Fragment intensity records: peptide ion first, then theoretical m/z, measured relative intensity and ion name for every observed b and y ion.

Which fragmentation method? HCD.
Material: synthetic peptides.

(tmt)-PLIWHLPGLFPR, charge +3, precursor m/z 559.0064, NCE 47
175.119	11	y1
272.172	16	y2
327.223	2	b1
343.703	2	y6++
419.240	4	y3
438.768	1	b5++
440.307	79	b2
532.324	3	y4
553.391	100	b3
589.346	16	y5
686.398	57	y6
739.470	24	b4
799.482	7	y7
876.529	2	b5
936.541	2	y8

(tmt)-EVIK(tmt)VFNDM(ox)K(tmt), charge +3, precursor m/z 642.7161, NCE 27
359.213	22	b1
376.276	10	y1
450.228	3	y5++
458.281	10	b2
464.815	18	b4++
514.349	60	b5++
523.311	62	y2
571.365	9	b3
587.884	53	b6++
644.905	17	b7++
678.391	9	y7++
702.419	100	b8++
734.934	11	y8++
752.381	7	y4
784.468	10	y9++
899.449	8	y5
998.518	3	y6

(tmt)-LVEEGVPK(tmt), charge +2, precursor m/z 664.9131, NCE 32
343.254	35	b1
376.276	5	y1
442.323	22	b2
473.328	100	y2
571.365	18	b3
572.397	6	y3
629.418	20	y4
700.408	19	b4
757.429	27	b5
758.461	16	y5
856.498	50	b6
887.504	19	y6
986.572	23	y7

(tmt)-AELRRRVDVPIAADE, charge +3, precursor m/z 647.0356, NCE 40
148.060	81	y1
263.087	100	y2
301.207	19	b1
334.124	9	y3
350.221	12	b4++
405.162	9	y4
428.272	16	b5++
430.250	99	b2
506.322	22	b6++
555.857	33	b7++
613.370	88	b8++
662.904	7	b9++
699.435	7	b4
711.431	6	b10++
714.367	9	y7
767.973	19	b11++
803.491	13	b12++
819.950	6	y14++
839.010	6	b13++

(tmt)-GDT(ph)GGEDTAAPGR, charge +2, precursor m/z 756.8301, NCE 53
175.119	100	y1
232.140	6	y2
287.192	29	b1
329.193	64	y3
400.230	25	y4
402.219	60	b2
471.267	22	y5
572.315	55	y6